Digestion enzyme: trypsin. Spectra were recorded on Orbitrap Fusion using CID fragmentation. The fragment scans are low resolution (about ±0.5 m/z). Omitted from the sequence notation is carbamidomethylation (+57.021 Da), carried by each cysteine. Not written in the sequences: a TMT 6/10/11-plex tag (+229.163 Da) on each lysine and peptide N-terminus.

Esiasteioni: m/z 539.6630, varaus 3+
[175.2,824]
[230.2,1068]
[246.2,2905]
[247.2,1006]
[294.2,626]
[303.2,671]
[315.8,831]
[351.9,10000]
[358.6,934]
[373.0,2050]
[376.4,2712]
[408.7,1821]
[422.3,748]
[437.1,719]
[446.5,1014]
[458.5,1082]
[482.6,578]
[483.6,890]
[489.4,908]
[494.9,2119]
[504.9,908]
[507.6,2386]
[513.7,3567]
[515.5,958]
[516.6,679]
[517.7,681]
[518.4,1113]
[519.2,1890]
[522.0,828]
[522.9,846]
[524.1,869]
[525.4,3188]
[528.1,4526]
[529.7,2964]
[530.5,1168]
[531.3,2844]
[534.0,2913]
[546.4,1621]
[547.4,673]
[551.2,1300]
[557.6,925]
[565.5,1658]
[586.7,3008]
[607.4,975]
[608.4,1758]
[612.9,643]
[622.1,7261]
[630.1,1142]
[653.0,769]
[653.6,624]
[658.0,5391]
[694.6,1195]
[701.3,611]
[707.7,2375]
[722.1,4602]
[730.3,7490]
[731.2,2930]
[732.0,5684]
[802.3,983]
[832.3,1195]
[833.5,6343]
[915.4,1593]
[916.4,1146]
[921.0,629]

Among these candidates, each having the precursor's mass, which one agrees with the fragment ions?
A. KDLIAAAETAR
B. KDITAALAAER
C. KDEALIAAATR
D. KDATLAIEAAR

Result: B, KDITAALAAER. Matching the b and y ions to the spectrum gives 11 for A, 16 for B, 9 for C and 14 for D.

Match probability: 0.99
Fragment annotation:
- y1, 175.2
- y6^2, 315.8
- y7, 701.3
- y8, 802.3
- y9, 915.4
- y9^2, 458.5
- b1^2, 294.2
- b7^2, 586.7
- b8^2, 622.1
- b10^2, 722.1
- b8-18^2, 612.9
- prec-18^3, 534.0
- y9 13C, 916.4